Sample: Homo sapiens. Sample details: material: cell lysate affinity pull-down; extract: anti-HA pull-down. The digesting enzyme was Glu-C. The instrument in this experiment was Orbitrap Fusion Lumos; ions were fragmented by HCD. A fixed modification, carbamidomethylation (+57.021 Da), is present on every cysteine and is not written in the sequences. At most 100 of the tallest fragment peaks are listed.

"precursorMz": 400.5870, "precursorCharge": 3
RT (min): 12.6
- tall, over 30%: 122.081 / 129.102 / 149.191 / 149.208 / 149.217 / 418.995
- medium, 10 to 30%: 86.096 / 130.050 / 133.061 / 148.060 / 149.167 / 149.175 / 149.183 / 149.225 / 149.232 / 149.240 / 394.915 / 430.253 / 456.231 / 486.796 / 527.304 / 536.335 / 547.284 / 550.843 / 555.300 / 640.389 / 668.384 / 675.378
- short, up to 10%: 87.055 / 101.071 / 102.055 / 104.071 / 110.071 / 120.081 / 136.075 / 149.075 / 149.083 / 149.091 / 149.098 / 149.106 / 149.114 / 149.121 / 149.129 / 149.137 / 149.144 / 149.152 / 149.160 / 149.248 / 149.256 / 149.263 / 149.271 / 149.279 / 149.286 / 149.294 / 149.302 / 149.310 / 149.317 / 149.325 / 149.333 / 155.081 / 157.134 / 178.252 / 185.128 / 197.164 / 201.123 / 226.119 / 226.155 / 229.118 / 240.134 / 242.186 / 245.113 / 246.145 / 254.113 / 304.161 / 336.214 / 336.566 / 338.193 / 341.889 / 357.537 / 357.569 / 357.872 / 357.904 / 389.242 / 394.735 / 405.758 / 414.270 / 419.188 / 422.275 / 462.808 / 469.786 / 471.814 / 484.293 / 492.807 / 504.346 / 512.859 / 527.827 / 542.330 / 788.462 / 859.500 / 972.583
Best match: VKLALKKDRE
P(correct): 99%
PTMs: none; Chemical formula: C53H98N16O15; Calculated monoisotopic mass: 1198.7398 Da; Precursor mass error: -0.5 ppm; Share of listed intensity explained: 19%; Bonds covered: 9 of 9; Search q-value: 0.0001
Fragment assignments: y1 at 148.060 | y2 at 304.161 | y3 at 419.188 | y4 at 547.284 | y5 at 675.378 | y5++ at 338.193 | y6 at 788.462 | y6++ at 394.735 | y7 at 859.500 | y7++ at 430.253 | y8 at 972.583 | y8++ at 486.796 | y9++ at 550.843 | y1-H2O at 130.050 | y9-NH3++ at 542.330 | parent-NH3+++ at 394.915 | immonium L/I at 86.096 | immonium E at 102.055